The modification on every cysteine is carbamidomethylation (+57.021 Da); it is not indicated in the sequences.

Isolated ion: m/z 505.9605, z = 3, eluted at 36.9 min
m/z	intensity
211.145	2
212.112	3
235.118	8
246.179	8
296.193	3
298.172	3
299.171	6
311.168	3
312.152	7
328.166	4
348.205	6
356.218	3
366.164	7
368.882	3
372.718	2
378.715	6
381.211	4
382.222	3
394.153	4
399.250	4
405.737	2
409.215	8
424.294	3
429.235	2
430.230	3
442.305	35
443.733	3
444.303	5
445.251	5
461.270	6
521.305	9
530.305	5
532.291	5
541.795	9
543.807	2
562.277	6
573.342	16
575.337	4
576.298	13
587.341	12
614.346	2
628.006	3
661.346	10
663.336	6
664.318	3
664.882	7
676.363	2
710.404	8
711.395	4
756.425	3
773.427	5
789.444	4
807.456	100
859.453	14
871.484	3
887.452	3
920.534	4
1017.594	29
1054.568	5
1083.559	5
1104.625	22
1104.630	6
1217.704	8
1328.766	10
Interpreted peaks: 246.18 = y2 +VK | 442.31 = y4 +PV | 573.34 = y5 +M | 710.40 = y6 +H | 807.46 = y7 +P | 920.53 = y8 +L | 1017.59 = y9 +P | 1104.63 = y10 +S | 1217.70 = y11 +I | 299.17 = b3 +AVQ | 424.29 = y4-H2O | 543.81 = y10-H2O 2+ | 664.88 = y12-NH3 2+ | 789.44 = b8-NH3 | 211.15 = internal-PL | 235.12 = internal-PH | 328.17 = internal-MPV | 348.21 = internal-LPH | 562.28 = internal-PHMPV | 576.30 = internal-PLPHM | 661.35 = internal-PHMPVV
Suggested sequence: AVQISPLPHMPVVK
How sure: firm
Next best: n/a
Modifications: none | Molecular formula: C70H118N18O17S | Monoisotopic mass: 1514.8643 Da | Precursor mass error: -3.1 ppm | Cleavages seen: 9 of 13 | Organism: Caulobacter vibrioides | Neutral mass: 1514.860 Da

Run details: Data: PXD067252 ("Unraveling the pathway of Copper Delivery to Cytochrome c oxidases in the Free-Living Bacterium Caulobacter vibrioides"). Taxonomy: Caulobacter vibrioides NA1000. Sample details: strain: NA1000; material: whole cells. Enzyme used for proteolysis: trypsin. Acquisition instrument: timsTOF Pro.